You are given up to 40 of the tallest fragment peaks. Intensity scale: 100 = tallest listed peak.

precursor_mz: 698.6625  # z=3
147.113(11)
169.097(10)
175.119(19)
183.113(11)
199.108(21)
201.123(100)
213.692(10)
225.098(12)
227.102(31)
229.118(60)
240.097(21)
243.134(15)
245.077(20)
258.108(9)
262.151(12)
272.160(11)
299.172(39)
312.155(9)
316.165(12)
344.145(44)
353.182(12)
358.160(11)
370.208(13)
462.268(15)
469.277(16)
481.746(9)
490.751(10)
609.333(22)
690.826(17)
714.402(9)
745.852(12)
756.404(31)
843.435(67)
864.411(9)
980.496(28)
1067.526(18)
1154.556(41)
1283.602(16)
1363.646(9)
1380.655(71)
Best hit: VEDIEQPESSHSFFSISR, firm
Mods: none; Formula: C91H136N24O33; Bonds covered: 13 of 17; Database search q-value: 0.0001; Measured neutral mass: 2092.966 Da; Order not fixed by the main ion series: V1-E2, I4-Q6, S15-I16
Identified fragments:
y1 175.119
y2 262.151
y4 462.268
y5 609.333
y6 756.404
y7 843.435
y8 980.496
y8++ 490.751
y9 1067.526
y10 1154.556
y11 1283.602
y12 1380.655
y12++ 690.826
b2 229.118
b3 344.145
y8-H2O++ 481.746
y13-H2O++ 745.852
a2 201.123
PE-CO internal 199.108
SH internal 225.098
PE internal 227.102
EQ-H2O internal 240.097
IE internal 243.134
ED internal 245.077
EQ internal 258.108
EDI internal 358.160

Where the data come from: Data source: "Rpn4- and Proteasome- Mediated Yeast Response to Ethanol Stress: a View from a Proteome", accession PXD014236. Sample: Saccharomyces cerevisiae. Sample conditions: medium: YPD. The proteins had been digested by trypsin. What were the spectra measured on? Q Exactive HF.